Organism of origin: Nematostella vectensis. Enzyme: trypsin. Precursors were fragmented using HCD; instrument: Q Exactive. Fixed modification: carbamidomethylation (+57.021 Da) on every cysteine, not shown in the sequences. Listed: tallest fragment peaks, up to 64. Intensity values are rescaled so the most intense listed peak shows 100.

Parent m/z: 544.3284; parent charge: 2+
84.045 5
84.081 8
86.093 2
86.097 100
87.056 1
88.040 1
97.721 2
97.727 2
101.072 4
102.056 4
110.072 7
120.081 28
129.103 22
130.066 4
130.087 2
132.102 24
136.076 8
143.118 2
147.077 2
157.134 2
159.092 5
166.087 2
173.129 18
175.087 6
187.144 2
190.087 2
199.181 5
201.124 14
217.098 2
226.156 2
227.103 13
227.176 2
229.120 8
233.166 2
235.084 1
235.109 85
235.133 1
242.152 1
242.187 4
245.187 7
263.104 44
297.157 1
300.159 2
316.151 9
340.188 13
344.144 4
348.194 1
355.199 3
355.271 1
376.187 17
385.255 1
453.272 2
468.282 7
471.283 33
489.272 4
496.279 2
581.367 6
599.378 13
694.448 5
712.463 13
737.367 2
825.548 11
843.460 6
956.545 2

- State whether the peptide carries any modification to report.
  Nope.

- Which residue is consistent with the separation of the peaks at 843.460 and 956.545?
  Between the peaks lies a gap of 113.085, matching leucine or isoleucine (L/I), for which the residue mass is 113.084.

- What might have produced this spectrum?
  DFLLKPELL
Estimated probability: 99%
Could also be: none

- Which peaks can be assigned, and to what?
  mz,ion
84.045,imm(E-H2O)
84.081,imm(K-NH3)
86.097,imm(L/I)
88.040,a1
102.056,imm(E)
120.081,imm(F)
132.102,y1
226.156,KP internal
227.103,PE internal
227.176,y2-H2O
235.109,a2
242.187,LK internal
245.187,y2
263.104,b2
340.188,PEL internal
348.194,a3
355.199,KPE internal
355.271,LLK internal
376.187,b3
453.272,y4-H2O
468.282,LKPE internal
471.283,y4
489.272,b4
581.367,y5-H2O
599.378,y5
694.448,y6-H2O
712.463,y6
825.548,y7
843.460,b7
956.545,b8

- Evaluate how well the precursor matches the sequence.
  The error is +9.0 ppm, given a calculated m/z of 544.3235.